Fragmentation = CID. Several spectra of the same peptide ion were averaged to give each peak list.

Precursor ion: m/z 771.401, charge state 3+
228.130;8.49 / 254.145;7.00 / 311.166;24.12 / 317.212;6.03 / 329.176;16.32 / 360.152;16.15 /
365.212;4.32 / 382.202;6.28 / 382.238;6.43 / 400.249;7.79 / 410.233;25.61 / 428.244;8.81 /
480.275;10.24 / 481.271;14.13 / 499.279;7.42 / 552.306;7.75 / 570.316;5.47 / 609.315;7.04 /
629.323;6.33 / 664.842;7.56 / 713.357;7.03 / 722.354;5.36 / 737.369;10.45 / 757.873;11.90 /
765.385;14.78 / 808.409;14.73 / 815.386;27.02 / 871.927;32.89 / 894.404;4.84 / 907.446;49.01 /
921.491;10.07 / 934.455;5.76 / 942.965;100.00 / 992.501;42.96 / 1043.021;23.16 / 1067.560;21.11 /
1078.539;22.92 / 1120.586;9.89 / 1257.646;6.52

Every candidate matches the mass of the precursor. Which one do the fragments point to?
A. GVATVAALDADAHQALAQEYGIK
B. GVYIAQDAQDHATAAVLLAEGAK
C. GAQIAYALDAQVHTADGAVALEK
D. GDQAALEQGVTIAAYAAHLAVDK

(A)
Totals of matched b and y ions: 24 for A, 1 for B, 0 for C and 0 for D.

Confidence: 99%
Assigned peaks: {"228.130": "b3", "311.166": "b4-H2O", "317.212": "y3", "329.176": "b4", "400.249": "a5", "410.233": "b5-H2O", "428.244": "b5", "480.275": "y4", "481.271": "b6-H2O", "499.279": "b6", "552.306": "b7-H2O", "570.316": "b7", "609.315": "y5", "629.323": "y11(2+)", "664.842": "y12(2+)", "713.357": "y13-H2O(2+)", "722.354": "y13(2+)", "737.369": "y6", "757.873": "y14(2+)", "765.385": "p-H2O(3+)", "808.409": "y7", "815.386": "y15(2+)", "871.927": "y16(2+)", "907.446": "y17(2+)", "921.491": "y8", "934.455": "y18-NH3(2+)", "942.965": "y18(2+)", "992.501": "y19(2+)", "1043.021": "y20(2+)", "1078.539": "y21(2+)", "1120.586": "y10", "1257.646": "y11"}